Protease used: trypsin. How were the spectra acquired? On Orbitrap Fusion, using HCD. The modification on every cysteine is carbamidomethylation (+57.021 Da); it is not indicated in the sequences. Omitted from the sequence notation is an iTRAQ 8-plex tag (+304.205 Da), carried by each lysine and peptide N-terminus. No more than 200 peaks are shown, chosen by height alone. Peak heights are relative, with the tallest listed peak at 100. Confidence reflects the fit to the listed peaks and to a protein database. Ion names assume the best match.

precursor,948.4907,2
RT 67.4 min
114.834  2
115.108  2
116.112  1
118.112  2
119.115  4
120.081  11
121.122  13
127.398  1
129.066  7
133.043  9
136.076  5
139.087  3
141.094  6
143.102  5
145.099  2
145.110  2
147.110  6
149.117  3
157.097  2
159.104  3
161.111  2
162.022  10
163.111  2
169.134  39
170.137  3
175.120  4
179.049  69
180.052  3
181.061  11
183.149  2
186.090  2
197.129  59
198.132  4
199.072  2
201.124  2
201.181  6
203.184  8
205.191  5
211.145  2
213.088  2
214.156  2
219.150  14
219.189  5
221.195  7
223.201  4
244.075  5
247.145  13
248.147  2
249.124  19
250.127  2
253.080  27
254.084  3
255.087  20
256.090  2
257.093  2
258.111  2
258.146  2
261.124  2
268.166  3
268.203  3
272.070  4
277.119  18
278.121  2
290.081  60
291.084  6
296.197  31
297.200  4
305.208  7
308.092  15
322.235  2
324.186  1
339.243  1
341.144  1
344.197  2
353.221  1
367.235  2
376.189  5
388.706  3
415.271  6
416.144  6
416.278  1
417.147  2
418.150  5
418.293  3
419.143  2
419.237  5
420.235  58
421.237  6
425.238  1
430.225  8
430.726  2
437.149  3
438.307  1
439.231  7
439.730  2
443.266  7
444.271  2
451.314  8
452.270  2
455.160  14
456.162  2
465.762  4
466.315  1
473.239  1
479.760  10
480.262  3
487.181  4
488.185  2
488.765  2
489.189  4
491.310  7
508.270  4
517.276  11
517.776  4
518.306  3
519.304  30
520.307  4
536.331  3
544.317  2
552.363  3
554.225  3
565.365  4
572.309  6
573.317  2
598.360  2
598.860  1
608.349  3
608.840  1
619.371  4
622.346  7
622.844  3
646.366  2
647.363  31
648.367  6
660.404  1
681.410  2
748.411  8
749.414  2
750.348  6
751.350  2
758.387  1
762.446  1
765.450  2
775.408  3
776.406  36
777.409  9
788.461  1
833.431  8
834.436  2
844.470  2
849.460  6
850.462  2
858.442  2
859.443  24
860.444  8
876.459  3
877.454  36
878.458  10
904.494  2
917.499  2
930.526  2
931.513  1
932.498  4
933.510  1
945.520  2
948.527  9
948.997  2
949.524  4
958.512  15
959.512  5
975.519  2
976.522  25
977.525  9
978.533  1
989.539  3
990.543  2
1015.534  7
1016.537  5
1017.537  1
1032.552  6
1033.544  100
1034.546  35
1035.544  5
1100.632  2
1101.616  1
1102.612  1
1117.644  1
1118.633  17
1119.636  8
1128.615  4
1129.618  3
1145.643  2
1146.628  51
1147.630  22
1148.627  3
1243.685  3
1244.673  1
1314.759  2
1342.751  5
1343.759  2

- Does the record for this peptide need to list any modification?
  No.

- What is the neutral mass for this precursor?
  It comes to 1894.967 Da, via (m/z − 1.00728) × 2.

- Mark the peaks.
  179.049 is y1 | 308.092 is y2 | 455.160 is y3 | 554.225 is y4 | 750.348 is y6 | 420.235 is b1 | 519.304 is b2 | 647.363 is b3 | 776.406 is b4 | 877.454 is b5 | 976.522 is b6 | 1033.544 is b7 | 1146.628 is b8 | 1243.685 is b9 | 1342.751 is b10 | 290.081 is y2-H2O | 437.149 is y3-H2O | 758.387 is b4-H2O | 859.443 is b5-H2O | 958.512 is b6-H2O | 1015.534 is b7-H2O | 1128.615 is b8-H2O | 491.310 is a2 | 619.371 is a3 | 748.411 is a4 | 849.460 is a5 | 948.527 is a6 | 1118.633 is a8 | 1314.759 is a10 | 157.097 is internal-VG | 169.134 is internal-PV-CO | 183.149 is internal-LP-CO | 197.129 is internal-PV | 201.124 is internal-TV | 211.145 is internal-LP | 219.150 is internal-VF-CO | 247.145 is internal-VF | 249.124 is internal-FE-CO | 258.146 is internal-TVG | 268.166 is internal-GLP | 277.119 is internal-FE | 296.197 is internal-PVV | 367.235 is internal-VGLP | 443.266 is internal-PVVF | 572.309 is internal-PVVFE | 133.043 is C(cam) immonium | 115.108 is tag reporter | 116.112 is tag reporter | 118.112 is tag reporter | 119.115 is tag reporter | 121.122 is tag reporter | 170.137 is internal-PV-CO iso1 | 180.052 is y1 iso1 | 198.132 is internal-PV iso1 | 248.147 is internal-VF iso1 | 250.127 is internal-FE-CO iso1 | 278.121 is internal-FE iso1 | 291.084 is y2-H2O iso1 | 297.200 is internal-PVV iso1 | 421.237 is b1 iso1 | 444.271 is internal-PVVF iso1 | 456.162 is y3 iso1 | 520.307 is b2 iso1 | 573.317 is internal-PVVFE iso1 | 648.367 is b3 iso1 | 749.414 is a4 iso1 | 751.350 is y6 iso1 | 777.409 is b4 iso1 | 850.462 is a5 iso1 | 860.444 is b5-H2O iso1 | 878.458 is b5 iso1 | 949.524 is a6 iso1 | 959.512 is b6-H2O iso1 | 977.525 is b6 iso1 | 978.533 is b6 iso2 | 1016.537 is b7-H2O iso1 | 1017.537 is b7-H2O iso2 | 1034.546 is b7 iso1 | 1035.544 is b7 iso2 | 1119.636 is a8 iso1 | 1129.618 is b8-H2O iso1 | 1147.630 is b8 iso1 | 1148.627 is b8 iso2 | 1343.759 is b10 iso1

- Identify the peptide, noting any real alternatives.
  * DVQETVGLPVVFEC - secure, 99%

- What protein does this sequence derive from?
  Titin (A0A480SN35), residues 3532 to 3545 (not unique: other genes encoding it, 4).